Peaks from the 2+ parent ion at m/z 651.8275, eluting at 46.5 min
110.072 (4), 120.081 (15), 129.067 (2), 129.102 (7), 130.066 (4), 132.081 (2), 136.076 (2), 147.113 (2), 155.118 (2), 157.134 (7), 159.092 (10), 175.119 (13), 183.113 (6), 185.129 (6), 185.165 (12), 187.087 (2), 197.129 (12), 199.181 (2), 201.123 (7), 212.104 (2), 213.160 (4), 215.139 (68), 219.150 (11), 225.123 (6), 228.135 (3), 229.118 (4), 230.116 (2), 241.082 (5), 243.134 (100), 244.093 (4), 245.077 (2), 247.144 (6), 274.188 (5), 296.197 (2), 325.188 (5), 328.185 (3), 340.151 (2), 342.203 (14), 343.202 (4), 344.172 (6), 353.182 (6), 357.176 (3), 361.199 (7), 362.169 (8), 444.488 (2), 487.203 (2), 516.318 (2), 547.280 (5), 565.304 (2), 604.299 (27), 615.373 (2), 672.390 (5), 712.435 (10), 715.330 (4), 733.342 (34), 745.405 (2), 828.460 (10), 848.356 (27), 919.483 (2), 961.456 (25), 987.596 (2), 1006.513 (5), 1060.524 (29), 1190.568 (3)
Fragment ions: {"175.12": "y1", "361.20": "y2", "547.28": "y3", "604.30": "y4", "733.34": "y5", "961.46": "y7", "1060.52": "y8", "243.13": "b2", "342.20": "b3", "344.17": "y2-NH3", "715.33": "y5-H2O", "225.12": "b2-H2O", "215.14": "a2", "185.17": "int(VI-CO)", "201.12": "int(EV-CO)", "213.16": "int(VI)", "229.12": "int(EV)", "245.08": "int(DE)", "328.19": "int(VID)", "159.09": "imm(W)"}
Suggested sequence: IEVIDEGWWR, very strong, 99%
Modifications: none
Molecular formula: C61H87N15O17
Protein's organism: Homo sapiens
Order not shown by the fragments: I1-E2, I4-D5

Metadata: Sample origin: Homo sapiens. The experiment used HCD for fragmentation.